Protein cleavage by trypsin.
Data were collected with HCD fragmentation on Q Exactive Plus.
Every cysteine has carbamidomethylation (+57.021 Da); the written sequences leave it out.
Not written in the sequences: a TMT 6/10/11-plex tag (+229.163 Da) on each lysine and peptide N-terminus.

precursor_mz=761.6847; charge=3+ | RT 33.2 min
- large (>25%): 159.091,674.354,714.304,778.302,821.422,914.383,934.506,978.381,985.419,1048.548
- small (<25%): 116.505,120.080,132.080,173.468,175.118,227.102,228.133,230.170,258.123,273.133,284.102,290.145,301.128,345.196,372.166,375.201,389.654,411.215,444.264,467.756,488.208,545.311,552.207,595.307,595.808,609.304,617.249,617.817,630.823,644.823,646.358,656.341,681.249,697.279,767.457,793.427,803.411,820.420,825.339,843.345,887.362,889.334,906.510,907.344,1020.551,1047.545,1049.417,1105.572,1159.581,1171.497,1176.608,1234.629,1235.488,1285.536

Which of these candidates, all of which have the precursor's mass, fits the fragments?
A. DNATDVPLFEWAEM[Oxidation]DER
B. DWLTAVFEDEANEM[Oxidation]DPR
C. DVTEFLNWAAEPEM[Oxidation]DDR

Candidate C. Count the b and y ions that match: 2 for A, 2 for B and 18 for C.

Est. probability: 99%
Identified fragments: 120.08: Imm-F, 159.09: Imm-W, 175.12: y1, 227.10: internal EP, 228.13: internal LN, 230.17: whole tag, 258.12: internal WA, 273.13: internal NW-CO, 290.15: y2, 301.13: internal NW, 345.20: b1, 372.17: internal NWA, 375.20: internal FLN, 389.65: y6^2+, 444.26: b2, 488.21: y4-CH4SO, 545.31: b3, 552.21: y4, 617.25: y5-CH4SO, 646.36: a4, 656.34: b4-H2O, 674.35: b4, 681.25: y5, 714.30: y6-CH4SO, 778.30: y6, 793.43: a5, 803.41: b5-H2O, 821.42: b5, 843.35: y7-CH4SO, 889.33: y7-H2O, 906.51: a6, 907.34: y7, 914.38: y8-CH4SO, 934.51: b6, 978.38: y8, 985.42: y9-CH4SO, 1020.55: a7, 1048.55: b7, 1049.42: y9, 1171.50: y10-CH4SO, 1234.63: b8, 1235.49: y10, 1285.54: y11-CH4SO